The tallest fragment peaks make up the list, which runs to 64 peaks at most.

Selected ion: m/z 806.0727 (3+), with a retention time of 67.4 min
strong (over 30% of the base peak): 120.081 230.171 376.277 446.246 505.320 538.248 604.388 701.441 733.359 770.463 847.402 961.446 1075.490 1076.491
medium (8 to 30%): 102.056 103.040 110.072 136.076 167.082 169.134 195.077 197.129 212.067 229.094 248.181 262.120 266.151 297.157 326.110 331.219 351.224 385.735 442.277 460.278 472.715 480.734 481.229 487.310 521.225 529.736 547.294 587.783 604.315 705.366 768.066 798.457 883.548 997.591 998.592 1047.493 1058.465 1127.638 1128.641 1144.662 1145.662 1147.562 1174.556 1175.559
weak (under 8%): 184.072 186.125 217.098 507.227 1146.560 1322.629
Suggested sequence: [TMT6plex]-TDTGENNNVFNLS[Phospho]PVEK[TMT6plex] (99%)
PTMs: a TMT 6/10/11-plex tag on the N-terminus, phosphorylation on S13 and a TMT 6/10/11-plex tag on K17 | Share of listed intensity explained: 76% | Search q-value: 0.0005 | Species: Mus musculus | Measured neutral mass: 2415.196 Da
Fragment assignments: y4 701.441, y2 505.320, y1 376.277, tag ion 230.171, imm. F 120.081, b5 733.359, b8 iso1 1076.491, b8 1075.490, y5-98 770.463, b2 446.246, b6 847.402, y3 604.388, b7 961.446, b4 604.315, b3 547.294, internal-PV-28 169.134, y6-98 883.548, imm. E 102.056, b9 iso1 1175.559, y8-98 iso1 1145.662, internal-NN 229.094, internal-FN 262.120, y5-98^2 385.735, b9 1174.556, y8-98 1144.662, b8-17 1058.465, y6-98^2 442.277, y4^2 351.224, y7-98 iso1 998.592, y7-98 997.591, y2-18 487.310, a8 1047.493, internal-PV 197.129, b1 331.219, a9 iso1 1147.562, a5 705.366, a9 1146.560

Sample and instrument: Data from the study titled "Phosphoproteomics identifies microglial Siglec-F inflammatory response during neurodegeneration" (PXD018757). The sample was prepared from Mus musculus. Conditions of this sample: method: TMT labelled, phosphopeptide enrichment, LC-MS/MS. Digestion was done with trypsin. Frag. method: HCD.